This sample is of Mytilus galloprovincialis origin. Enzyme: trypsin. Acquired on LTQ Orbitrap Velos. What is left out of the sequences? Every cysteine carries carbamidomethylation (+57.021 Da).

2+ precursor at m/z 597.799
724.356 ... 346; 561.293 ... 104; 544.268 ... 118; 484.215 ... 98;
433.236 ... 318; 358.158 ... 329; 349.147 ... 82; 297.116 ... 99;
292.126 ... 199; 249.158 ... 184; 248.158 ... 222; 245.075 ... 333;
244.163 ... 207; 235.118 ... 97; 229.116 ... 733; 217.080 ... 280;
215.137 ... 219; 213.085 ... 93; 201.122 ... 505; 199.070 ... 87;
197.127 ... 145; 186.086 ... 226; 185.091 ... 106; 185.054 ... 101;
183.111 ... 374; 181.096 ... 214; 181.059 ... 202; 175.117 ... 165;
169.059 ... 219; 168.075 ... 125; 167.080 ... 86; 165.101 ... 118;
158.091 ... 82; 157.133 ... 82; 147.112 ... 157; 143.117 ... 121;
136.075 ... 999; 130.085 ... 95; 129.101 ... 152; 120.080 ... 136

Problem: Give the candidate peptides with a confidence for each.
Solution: LDEIYQGQTK (secure)

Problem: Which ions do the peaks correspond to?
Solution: {"147.112": "y1 +K", "248.158": "y2 +T", "433.236": "y4 +GQ", "561.293": "y5 +Q", "724.356": "y6 +Y", "229.116": "b2 +LD", "358.158": "b3 +E", "129.101": "y1-H2O", "130.085": "y1-NH3", "544.268": "y5-NH3", "201.122": "a2", "158.091": "internal QG-CO", "186.086": "internal QG", "217.080": "internal DE-CO", "245.075": "internal DE", "292.126": "internal YQ", "349.147": "internal YQG", "136.075": "imm. Y"}

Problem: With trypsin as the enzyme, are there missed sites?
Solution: Zero.

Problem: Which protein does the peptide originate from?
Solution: Large ribosomal subunit protein uL18 (MGAL_10B016514, A0A8B6GGN9), residues 115 to 124.

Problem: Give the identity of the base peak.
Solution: That peak, m/z 136.075, is imm. Y: the immonium ion of tyrosine.